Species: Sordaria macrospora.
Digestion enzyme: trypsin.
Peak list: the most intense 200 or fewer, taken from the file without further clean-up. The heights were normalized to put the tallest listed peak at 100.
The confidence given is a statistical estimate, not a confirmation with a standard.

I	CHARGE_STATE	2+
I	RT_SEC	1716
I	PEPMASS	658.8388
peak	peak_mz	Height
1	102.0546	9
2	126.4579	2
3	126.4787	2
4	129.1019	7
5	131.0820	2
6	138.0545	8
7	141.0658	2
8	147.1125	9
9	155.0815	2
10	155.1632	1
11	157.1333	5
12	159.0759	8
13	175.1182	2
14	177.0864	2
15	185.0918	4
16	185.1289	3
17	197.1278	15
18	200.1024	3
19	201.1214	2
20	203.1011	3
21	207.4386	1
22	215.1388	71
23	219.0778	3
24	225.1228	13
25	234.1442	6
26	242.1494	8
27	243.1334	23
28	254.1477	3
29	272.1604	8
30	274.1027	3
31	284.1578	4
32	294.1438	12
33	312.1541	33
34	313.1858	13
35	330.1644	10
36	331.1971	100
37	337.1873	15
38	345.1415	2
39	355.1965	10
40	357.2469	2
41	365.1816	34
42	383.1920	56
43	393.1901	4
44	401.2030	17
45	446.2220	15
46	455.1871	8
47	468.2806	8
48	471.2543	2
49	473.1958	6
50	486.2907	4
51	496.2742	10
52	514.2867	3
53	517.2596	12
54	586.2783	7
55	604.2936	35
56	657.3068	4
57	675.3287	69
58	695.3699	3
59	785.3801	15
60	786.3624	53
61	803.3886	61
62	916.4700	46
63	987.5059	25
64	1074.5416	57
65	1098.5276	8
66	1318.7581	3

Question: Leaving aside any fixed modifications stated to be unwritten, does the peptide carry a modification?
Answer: The answer is no.

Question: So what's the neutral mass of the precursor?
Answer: Result 1315.663 Da; calc: (m/z − 1.00728) × 2.

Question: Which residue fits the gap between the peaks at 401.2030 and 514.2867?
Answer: The residue matching the gap of 113.0837 is leucine or isoleucine (L/I), residue mass 113.0841.

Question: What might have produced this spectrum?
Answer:
1. ELSAIQASADPSK	99%

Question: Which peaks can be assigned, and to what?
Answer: 147.1125 -> y1; 234.1442 -> y2; 331.1971 -> y3; 446.2220 -> y4; 517.2596 -> y5; 604.2936 -> y6; 675.3287 -> y7; 803.3886 -> y8; 916.4700 -> y9; 987.5059 -> y10; 1074.5416 -> y11; 243.1334 -> b2; 330.1644 -> b3; 401.2030 -> b4; 514.2867 -> b5; 129.1019 -> y1-H2O; 313.1858 -> y3-H2O; 586.2783 -> y6-H2O; 785.3801 -> y8-H2O; 786.3624 -> y8-NH3; 393.1901 -> y8-H2O^2+; 225.1228 -> b2-H2O; 312.1541 -> b3-H2O; 383.1920 -> b4-H2O; 496.2742 -> b5-H2O; 695.3699 -> b7-H2O; 102.0546 -> a1; 215.1388 -> a2; 486.2907 -> a5; 131.0820 -> int SA-CO; 141.0658 -> int SA-H2O; 157.1333 -> int AI-CO; 159.0759 -> int SA; 185.0918 -> int PS; 185.1289 -> int AI; 200.1024 -> int QA; 201.1214 -> int LS; 242.1494 -> int IQ; 254.1477 -> int LSA-H2O; 272.1604 -> int LSA; 274.1027 -> int SAD; 345.1415 -> int ASAD